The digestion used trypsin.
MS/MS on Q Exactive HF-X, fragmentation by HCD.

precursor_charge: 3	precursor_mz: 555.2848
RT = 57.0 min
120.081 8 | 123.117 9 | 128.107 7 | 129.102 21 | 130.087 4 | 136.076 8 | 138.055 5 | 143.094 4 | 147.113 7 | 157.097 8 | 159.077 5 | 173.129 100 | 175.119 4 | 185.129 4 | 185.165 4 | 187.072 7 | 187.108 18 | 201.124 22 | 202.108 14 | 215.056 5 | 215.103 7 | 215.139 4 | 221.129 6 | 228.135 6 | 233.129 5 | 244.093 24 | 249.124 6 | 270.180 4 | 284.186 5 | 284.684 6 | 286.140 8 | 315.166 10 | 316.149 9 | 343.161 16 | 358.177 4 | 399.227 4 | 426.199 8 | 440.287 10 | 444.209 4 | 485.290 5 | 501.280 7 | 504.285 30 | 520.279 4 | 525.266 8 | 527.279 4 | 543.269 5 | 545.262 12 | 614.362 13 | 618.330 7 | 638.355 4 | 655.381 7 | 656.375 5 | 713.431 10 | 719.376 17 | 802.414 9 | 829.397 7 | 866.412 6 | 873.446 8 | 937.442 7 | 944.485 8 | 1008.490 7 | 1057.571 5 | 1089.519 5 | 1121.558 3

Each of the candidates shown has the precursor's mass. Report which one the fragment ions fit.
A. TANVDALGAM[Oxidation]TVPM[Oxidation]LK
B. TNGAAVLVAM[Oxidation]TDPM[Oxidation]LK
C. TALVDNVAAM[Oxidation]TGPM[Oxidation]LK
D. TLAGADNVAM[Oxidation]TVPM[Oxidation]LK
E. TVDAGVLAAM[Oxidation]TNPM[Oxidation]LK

E
Totals of matched b and y ions: 2 for A, 3 for B, 2 for C, 3 for D and 12 for E.

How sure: near certain
Assignments: 173.129 a2, 504.285 y4, 244.093 DAG internal, 201.124 b2, 129.102 y1-H2O, 187.108 VD-CO internal, 719.376 y6, 343.161 VDAG internal, 440.287 y4-CH4SO, 802.414 y7-CH4SO, 316.149 b3, 286.140 VDA internal, 157.097 GV internal, 873.446 y8-CH4SO, 944.485 y9-CH4SO, 426.199 b5-H2O, 525.266 b6-H2O, 655.381 y6-CH4SO, 618.330 y5, 937.442 y8, 1008.490 y9, 187.072 DA internal, 215.103 VD internal, 147.113 y1, 866.412 y7, 228.135 AGV internal, 1057.571 y10-CH4SO, 543.269 b6, 159.077 DA-CO internal, 358.177 PM[Oxidation]L internal, 130.087 y1-NH3, 638.355 b7-H2O, 444.209 b5, 185.129 LA internal, 270.180 GVL internal, 1121.558 y10